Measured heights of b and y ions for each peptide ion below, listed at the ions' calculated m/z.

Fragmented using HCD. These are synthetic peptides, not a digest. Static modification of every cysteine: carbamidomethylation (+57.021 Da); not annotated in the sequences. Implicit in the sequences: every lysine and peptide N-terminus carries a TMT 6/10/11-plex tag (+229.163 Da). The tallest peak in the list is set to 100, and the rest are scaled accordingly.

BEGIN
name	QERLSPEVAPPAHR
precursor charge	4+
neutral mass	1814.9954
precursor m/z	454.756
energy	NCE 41
175.1190 ... 21 (y1) | 240.6375 ... 8 (y4++) | 289.1639 ... 10 (y5++) | 312.1779 ... 5 (y2) | 322.1899 ... 7 (b3++) | 358.2288 ... 2 (b1) | 378.7319 ... 2 (b4++) | 383.2150 ... 9 (y3) | 422.2479 ... 21 (b5++) | 470.7743 ... 4 (b6++) |
480.2677 ... 54 (y4) | 487.2714 ... 3 (b2) | 535.2956 ... 100 (b7++) | 577.3205 ... 27 (y5) | 584.8298 ... 12 (b8++) | 620.3484 ... 4 (b9++) | 643.3725 ... 1 (b3) | 648.3576 ... 2 (y6) | 1069.5840 ... 9 (b7)
END

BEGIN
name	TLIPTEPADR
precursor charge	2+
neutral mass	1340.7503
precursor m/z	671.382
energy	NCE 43
175.1190 ... 91 (y1) | 290.1459 ... 6 (y2) | 331.2179 ... 74 (b1) | 361.1830 ... 2 (y3) | 444.3019 ... 100 (b2) | 458.2358 ... 76 (y4) | 557.3860 ... 54 (b3) | 587.2784 ... 3 (y5) | 688.3260 ... 3 (y6) | 755.4865 ... 4 (b5) |
785.3788 ... 27 (y7) | 884.5291 ... 5 (b6) | 898.4629 ... 5 (y8) | 1011.5469 ... 6 (y9)
END

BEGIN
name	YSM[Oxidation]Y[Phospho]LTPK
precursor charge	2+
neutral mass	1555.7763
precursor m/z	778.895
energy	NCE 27
376.2757 ... 13 (y1) | 393.2336 ... 41 (b1) | 473.3285 ... 100 (y2) | 480.2656 ... 17 (b2) | 574.3762 ... 14 (y3) | 627.3010 ... 5 (b3) | 687.4603 ... 7 (y4) | 930.4899 ... 3 (y5) | 983.4147 ... 5 (b5) | 1077.5253 ... 3 (y6) |
1084.4624 ... 16 (b6) | 1164.5574 ... 7 (y7)
END

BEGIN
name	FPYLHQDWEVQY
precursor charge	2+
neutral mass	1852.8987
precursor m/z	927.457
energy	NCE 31
182.0812 ... 1 (y1) | 310.1397 ... 4 (y2) | 377.2386 ... 15 (b1) | 409.2082 ... 1 (y3) | 474.2914 ... 1 (b2) | 508.2818 ... 18 (b6++) | 565.7952 ... 72 (b7++) | 637.3547 ... 17 (b3) | 658.8349 ... 30 (b8++) | 723.3562 ... 100 (b9++) |
750.4388 ... 36 (b4) | 772.8904 ... 28 (b10++) | 836.9197 ... 11 (b11++) | 887.4977 ... 23 (b5) | 1015.5563 ... 6 (b6) | 1104.4745 ... 2 (y8) | 1130.5833 ... 12 (b7) | 1316.6625 ... 5 (b8) | 1445.7051 ... 10 (b9) | 1477.6747 ... 2 (y11) |
1544.7736 ... 4 (b10)
END

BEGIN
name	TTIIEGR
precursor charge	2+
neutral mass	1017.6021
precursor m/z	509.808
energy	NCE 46
175.1190 ... 100 (y1) | 232.1404 ... 77 (y2) | 331.2179 ... 17 (b1) | 361.1830 ... 6 (y3) | 432.2656 ... 66 (b2) | 474.2671 ... 6 (y4) | 545.3496 ... 48 (b3) | 587.3511 ... 5 (y5) | 688.3988 ... 12 (y6) | 787.4763 ... 3 (b5)
END

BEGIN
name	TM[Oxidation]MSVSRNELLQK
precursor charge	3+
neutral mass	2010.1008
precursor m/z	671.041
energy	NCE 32
376.2757 ... 100 (y1) | 504.3343 ... 100 (y2) | 617.4184 ... 67 (y3) | 641.3101 ... 33 (b9++) | 730.5024 ... 67 (y4)
END

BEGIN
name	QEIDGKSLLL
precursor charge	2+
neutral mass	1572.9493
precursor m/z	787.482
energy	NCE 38
245.1860 ... 4 (y2) | 358.2288 ... 65 (b1) | 487.2714 ... 73 (b2) | 565.3345 ... 28 (b6++) | 600.3555 ... 33 (b3) | 608.8505 ... 65 (b7++) | 665.3926 ... 85 (b8++) | 715.3824 ... 100 (b4) | 721.9346 ... 55 (b9++) | 772.4039 ... 10 (b5) |
802.5599 ... 5 (y5) | 859.5814 ... 56 (y6) | 974.6083 ... 18 (y7) | 1087.6924 ... 10 (y8) | 1129.6617 ... 2 (b6) | 1216.7350 ... 12 (y9)
END

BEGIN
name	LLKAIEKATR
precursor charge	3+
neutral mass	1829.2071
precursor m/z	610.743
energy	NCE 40
175.1190 ... 100 (y1) | 276.1666 ... 10 (y2) | 343.2543 ... 60 (b1) | 347.2037 ... 12 (y3) | 352.7345 ... 22 (y4++) | 407.3018 ... 25 (b3++) | 442.8203 ... 23 (b4++) | 456.3383 ... 19 (b2) | 473.7978 ... 6 (y6++) | 499.3623 ... 13 (b5++) |
509.3163 ... 4 (y7++) | 563.8837 ... 13 (b6++) | 687.9453 ... 20 (y8++) | 704.4617 ... 17 (y4) | 742.5126 ... 11 (b7++) | 744.4873 ... 33 (y9++) | 778.0311 ... 9 (b8++) | 813.5963 ... 6 (b3) | 828.5550 ... 60 (b9++) | 833.5042 ... 12 (y5) |
884.6334 ... 5 (b4) | 946.5883 ... 4 (y6) | 997.7174 ... 6 (b5) | 1017.6254 ... 13 (y7) | 1126.7600 ... 5 (b6)
END

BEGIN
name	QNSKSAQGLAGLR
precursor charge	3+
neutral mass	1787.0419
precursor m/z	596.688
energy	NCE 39
175.1190 ... 96 (y1) | 288.2030 ... 3 (y2) | 345.2245 ... 10 (y3) | 358.2288 ... 33 (b1) | 416.2616 ... 13 (y4) | 458.7845 ... 22 (b4++) | 472.2717 ... 14 (b2) | 502.3005 ... 23 (b5++) | 529.3456 ... 5 (y5) | 537.8190 ... 30 (b6++) |
559.3038 ... 7 (b3) | 586.3671 ... 25 (y6) | 601.8483 ... 42 (b7++) | 615.3800 ... 12 (y10++) | 630.3591 ... 100 (b8++) | 658.8960 ... 19 (y11++) | 686.9011 ... 61 (b9++) | 714.4257 ... 18 (y7) | 715.9175 ... 48 (y12++) | 722.4196 ... 45 (b10++) |
750.9304 ... 75 (b11++) | 785.4628 ... 16 (y8) | 807.4724 ... 41 (b12++) | 872.4948 ... 17 (y9)
END

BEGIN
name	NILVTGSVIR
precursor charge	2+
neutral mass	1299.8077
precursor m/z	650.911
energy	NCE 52
175.1190 ... 59 (y1) | 288.2030 ... 7 (y2) | 344.2131 ... 100 (b1) | 387.2714 ... 4 (y3) | 457.2972 ... 63 (b2) | 474.3035 ... 2 (y4) | 531.3250 ... 3 (y5) | 570.3813 ... 43 (b3) | 632.3726 ... 2 (y6) | 669.4497 ... 10 (b4) |
731.4410 ... 1 (y7) | 770.4974 ... 2 (b5) | 827.5188 ... 2 (b6)
END

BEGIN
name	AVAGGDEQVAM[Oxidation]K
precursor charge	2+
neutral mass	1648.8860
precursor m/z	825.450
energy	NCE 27
301.2073 ... 77 (b1) | 376.2757 ... 46 (y1) | 400.2757 ... 96 (b2) | 471.3128 ... 63 (b3) | 523.3112 ... 18 (y2) | 528.3343 ... 18 (b4) | 594.3483 ... 44 (y3) | 700.3827 ... 100 (b6) | 821.4752 ... 27 (y5) | 829.4253 ... 19 (b7) |
950.5178 ... 44 (y6) | 957.4839 ... 26 (b8) | 1056.5522 ... 33 (b9) | 1122.5663 ... 18 (y8) | 1127.5895 ... 30 (b10) | 1179.5876 ... 48 (y9) | 1250.6249 ... 38 (y10)
END

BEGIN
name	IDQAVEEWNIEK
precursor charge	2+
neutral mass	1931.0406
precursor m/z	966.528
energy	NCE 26
343.2543 ... 39 (b1) | 376.2757 ... 72 (y1) | 458.2812 ... 100 (b2) | 505.3183 ... 52 (y2) | 586.3398 ... 25 (b3) | 618.4024 ... 13 (y3) | 657.3769 ... 37 (b4) | 732.4453 ... 24 (y4) | 756.4453 ... 53 (b5) | 885.4879 ... 41 (b6) |
918.5247 ... 37 (y5) | 1014.5305 ... 44 (b7) | 1047.5673 ... 30 (y6) | 1176.6099 ... 50 (y7) | 1200.6099 ... 23 (b8) | 1275.6782 ... 27 (y8) | 1314.6527 ... 26 (b9) | 1346.7153 ... 28 (y9) | 1427.7368 ... 36 (b10) | 1474.7739 ... 61 (y10) |
1556.7794 ... 31 (b11) | 1589.8009 ... 41 (y11)
END

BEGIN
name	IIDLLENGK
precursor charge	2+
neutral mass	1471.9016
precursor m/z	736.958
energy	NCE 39
343.2543 ... 100 (b1) | 376.2757 ... 19 (y1) | 433.2972 ... 31 (y2) | 456.3383 ... 28 (b2) | 547.3401 ... 36 (y3) | 571.3653 ... 98 (b3) | 676.3827 ... 25 (y4) | 684.4493 ... 28 (b4) | 789.4668 ... 17 (y5) | 797.5334 ... 16 (b5) |
902.5508 ... 23 (y6) | 926.5760 ... 12 (b6) | 1017.5778 ... 14 (y7) | 1040.6189 ... 5 (b7) | 1097.6404 ... 2 (b8) | 1130.6619 ... 16 (y8)
END